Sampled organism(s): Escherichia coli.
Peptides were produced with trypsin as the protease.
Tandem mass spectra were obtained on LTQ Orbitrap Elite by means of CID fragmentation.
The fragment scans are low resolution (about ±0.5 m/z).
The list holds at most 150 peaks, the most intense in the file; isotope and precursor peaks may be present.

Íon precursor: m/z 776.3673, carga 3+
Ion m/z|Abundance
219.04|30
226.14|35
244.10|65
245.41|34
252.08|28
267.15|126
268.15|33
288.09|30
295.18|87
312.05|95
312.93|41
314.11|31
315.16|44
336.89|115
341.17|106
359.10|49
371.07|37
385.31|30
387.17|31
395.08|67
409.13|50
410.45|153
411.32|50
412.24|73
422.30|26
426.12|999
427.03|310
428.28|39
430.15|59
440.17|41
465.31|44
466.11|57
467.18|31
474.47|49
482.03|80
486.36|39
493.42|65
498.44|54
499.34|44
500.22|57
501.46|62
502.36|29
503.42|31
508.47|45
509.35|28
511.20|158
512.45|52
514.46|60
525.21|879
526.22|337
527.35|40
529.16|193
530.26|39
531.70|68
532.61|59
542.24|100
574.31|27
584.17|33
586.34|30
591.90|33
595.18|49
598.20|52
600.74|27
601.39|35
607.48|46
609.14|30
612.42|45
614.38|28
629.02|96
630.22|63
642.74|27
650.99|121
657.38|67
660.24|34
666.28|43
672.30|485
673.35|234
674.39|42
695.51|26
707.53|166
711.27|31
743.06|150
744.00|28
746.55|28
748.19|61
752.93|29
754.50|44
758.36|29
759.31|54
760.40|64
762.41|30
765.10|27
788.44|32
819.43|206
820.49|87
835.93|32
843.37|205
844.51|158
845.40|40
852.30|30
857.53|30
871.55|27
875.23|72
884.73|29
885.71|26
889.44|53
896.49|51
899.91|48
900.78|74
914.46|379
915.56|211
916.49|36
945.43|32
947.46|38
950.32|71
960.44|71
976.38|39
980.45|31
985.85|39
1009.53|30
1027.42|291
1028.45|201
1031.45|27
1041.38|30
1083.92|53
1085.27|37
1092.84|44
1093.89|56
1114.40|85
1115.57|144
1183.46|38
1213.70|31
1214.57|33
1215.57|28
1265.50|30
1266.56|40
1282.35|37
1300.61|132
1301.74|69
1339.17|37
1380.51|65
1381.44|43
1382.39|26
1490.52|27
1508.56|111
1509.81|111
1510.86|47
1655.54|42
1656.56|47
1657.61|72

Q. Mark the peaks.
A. y3+ = 426.12, y4+ = 525.21, y5+ = 672.30, b10+ = 914.46, y4+ M+1 = 526.22, y3+ M+1 = 427.03, b11+ = 1027.42, y5+ M+1 = 673.35, b10+ M+1 = 915.56, y6+ = 819.43, b9+ = 843.37, b11+ M+1 = 1028.45, b6+ = 529.16, y11++ = 707.53, b6-H2O+ = 511.20, y6++ = 410.45, y12++ = 743.06, y10+ = 1300.61, y10++ = 650.99, y5++ = 336.89, b15+ = 1508.56, b4-H2O+ = 341.17, y2+ = 312.05, y2-NH3+ = 295.18, y6+ M+1 = 820.49, b12+ = 1114.40, y10+ M+1 = 1301.74, b7+ = 657.38, b14+ = 1380.51, b5+ = 430.15, y3-NH3+ = 409.13, b4+ = 359.10, b14+ M+1 = 1381.44, b6+ M+1 = 530.26, y7+ = 947.46, b13+ = 1265.50

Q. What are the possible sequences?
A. AASEAVKDAALSC(triox)DQFFVNHR
Estimated confidence: probable

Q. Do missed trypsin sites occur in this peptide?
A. The enzyme failed to cut after K7, giving a count of 1.

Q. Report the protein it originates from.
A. Small ribosomal subunit protein uS2 (rpsB, P0A7V2), residues 75 to 95.

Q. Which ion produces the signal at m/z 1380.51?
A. Ion b14+ is the peak at m/z 1380.51: the first 14 residues (AASEAVKDAALSCD), charge 1+.